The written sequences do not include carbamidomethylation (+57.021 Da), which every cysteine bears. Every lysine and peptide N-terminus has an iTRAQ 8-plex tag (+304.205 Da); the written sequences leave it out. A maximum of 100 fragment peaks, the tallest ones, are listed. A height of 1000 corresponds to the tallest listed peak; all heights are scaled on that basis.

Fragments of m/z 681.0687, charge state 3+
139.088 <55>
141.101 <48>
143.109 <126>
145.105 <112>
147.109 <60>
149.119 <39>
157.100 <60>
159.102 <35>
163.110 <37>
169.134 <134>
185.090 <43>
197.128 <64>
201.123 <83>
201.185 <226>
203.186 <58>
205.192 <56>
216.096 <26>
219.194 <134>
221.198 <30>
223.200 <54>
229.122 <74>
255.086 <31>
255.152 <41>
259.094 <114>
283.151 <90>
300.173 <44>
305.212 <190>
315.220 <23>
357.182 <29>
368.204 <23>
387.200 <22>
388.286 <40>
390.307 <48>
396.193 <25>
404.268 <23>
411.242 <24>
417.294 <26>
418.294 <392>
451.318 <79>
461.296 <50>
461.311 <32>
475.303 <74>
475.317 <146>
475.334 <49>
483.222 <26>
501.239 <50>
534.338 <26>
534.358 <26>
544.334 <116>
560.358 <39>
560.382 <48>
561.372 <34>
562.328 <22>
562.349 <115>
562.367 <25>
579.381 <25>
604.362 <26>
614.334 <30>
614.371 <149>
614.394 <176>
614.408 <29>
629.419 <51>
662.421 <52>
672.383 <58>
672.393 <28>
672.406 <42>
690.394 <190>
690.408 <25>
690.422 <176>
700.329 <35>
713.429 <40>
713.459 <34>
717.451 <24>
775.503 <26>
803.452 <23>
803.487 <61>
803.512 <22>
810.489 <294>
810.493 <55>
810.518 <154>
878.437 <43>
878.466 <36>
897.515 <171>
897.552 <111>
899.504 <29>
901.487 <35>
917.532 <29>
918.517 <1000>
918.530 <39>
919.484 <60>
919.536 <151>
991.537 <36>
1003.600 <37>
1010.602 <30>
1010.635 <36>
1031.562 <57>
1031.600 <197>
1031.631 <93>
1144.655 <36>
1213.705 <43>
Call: LGSQLDILSPVKY
Probability correct: 99%
Modifications: only the fixed ones; Elemental formula: C80[13C]14H157N21[15N]2O26; Theoretical neutral mass: 2040.2081 Da; Mass error: -11.6 ppm; Backbone bonds with an ion: 11 of 12; Source protein: 60S ribosomal protein (Ahy_B02g060505, A0A445AIM2); Species: Arachis hypogaea; Order taken from the database: K12-Y13
Fragment ions:
- 614.371: y2
- 713.459: y3
- 810.493: y4
- 897.552: y5
- 1010.635: y6
- 418.294: b1
- 475.317: b2
- 562.349: b3
- 690.408: b4
- 803.487: b5
- 918.517: b6
- 1031.600: b7
- 803.452: y12-H2O^2
- 544.334: b3-H2O
- 672.393: b4-H2O
- 901.487: b6-NH3
- 1213.705: b9-H2O
- 390.307: a1
- 534.358: a3
- 1003.600: a7
- 305.212: intact tag

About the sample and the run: Sample species: Arachis hypogaea. Sample conditions: run type: fraction series; material: shell; extract: high-pH reversed-phase peptide fraction; itraq channels: mixed treatment conditions. Digestion of the proteins employed trypsin. Data were collected on TripleTOF 5600.